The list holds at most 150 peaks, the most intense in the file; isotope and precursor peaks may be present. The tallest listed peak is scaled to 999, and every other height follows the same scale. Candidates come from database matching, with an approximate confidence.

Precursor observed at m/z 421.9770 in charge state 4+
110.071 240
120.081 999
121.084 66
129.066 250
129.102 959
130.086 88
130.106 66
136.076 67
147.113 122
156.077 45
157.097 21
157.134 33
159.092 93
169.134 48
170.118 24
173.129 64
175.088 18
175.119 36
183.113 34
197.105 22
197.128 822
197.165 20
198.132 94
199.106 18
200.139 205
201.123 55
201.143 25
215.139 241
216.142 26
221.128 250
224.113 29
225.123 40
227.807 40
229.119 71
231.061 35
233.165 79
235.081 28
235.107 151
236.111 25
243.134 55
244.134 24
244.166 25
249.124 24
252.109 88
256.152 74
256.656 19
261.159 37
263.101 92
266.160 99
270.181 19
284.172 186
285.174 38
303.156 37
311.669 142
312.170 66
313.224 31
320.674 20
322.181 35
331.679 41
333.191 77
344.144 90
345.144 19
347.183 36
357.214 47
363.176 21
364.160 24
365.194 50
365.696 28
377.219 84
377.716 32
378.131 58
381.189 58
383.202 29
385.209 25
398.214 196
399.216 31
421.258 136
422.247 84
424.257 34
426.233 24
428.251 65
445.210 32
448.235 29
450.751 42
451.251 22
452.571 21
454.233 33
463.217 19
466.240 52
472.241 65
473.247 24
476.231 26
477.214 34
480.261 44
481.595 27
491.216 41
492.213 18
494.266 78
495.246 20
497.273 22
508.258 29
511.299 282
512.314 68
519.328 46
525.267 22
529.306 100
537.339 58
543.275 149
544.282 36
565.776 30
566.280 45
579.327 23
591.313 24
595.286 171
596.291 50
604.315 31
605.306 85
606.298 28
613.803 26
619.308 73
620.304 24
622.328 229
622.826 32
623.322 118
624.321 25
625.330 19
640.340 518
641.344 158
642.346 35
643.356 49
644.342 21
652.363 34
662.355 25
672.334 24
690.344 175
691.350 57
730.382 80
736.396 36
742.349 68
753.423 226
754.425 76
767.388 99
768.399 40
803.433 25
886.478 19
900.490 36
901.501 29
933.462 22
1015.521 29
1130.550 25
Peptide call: EIAKLDDFLELNHK - 99%
PTMs: none
Molecular formula: C76H121N19O24
Precursor mass error: -2.5 ppm
Share of listed intensity explained: 63%
Backbone bonds with an ion: 11 of 13
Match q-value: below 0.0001
Precursor neutral mass: 1683.879 Da
Order not shown by the fragments: E1-I2, A3-K4
Identified fragments:
110.071 imm H
120.081 imm F
121.084 imm F isotope
129.102 y1-H2O
130.086 y1-NH3
130.106 y1-H2O isotope
147.113 y1
200.139 AK internal
201.123 LD-CO internal
201.143 AK internal isotope
215.139 a2
216.142 a2 isotope
224.113 NH-CO internal
225.123 b2-H2O
229.119 LD internal
231.061 DD internal
233.165 FL-CO internal
235.107 DF-CO internal
236.111 DF-CO internal isotope
243.134 b2
252.109 NH internal
256.152 y4++
256.656 y4++ isotope
261.159 FL internal
263.101 DF internal
266.160 y2-H2O
284.172 y2
285.174 y2 isotope
311.669 y5-H2O++
312.170 y5-H2O++ isotope
313.224 IAK internal
320.674 y5++
344.144 LDD internal
345.144 LDD internal isotope
357.214 KLD internal
365.194 LNH internal
377.219 y6++
378.131 DDF internal
381.189 y3-NH3
398.214 y3
399.216 y3 isotope
424.257 b4-H2O
428.251 AKLD internal
450.751 y7++
451.251 y7++ isotope
472.241 KLDD internal
473.247 KLDD internal isotope
481.595 y12+++
491.216 LDDF internal
494.266 y4-NH3
508.258 y8++
511.299 y4
537.339 b5-H2O
565.776 y9++
613.803 y10-NH3++
622.328 y10++
622.826 y10++ isotope
623.322 y5-NH3
624.321 y5-NH3 isotope
625.330 y5-NH3 2nd isotope
640.340 y5
641.344 y5 isotope
642.346 y5 2nd isotope
644.342 b11++
652.363 b6-H2O
736.396 y6-NH3
753.423 y6
754.425 y6 isotope
767.388 b7-H2O
768.399 b7-H2O isotope
900.490 y7
901.501 y7 isotope
1015.521 y8
1130.550 y9

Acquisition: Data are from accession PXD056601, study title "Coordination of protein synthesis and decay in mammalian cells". Species of origin: Mus musculus. Digest: trypsin. The instrument was Orbitrap Exploris 480, and the fragmentation method was HCD.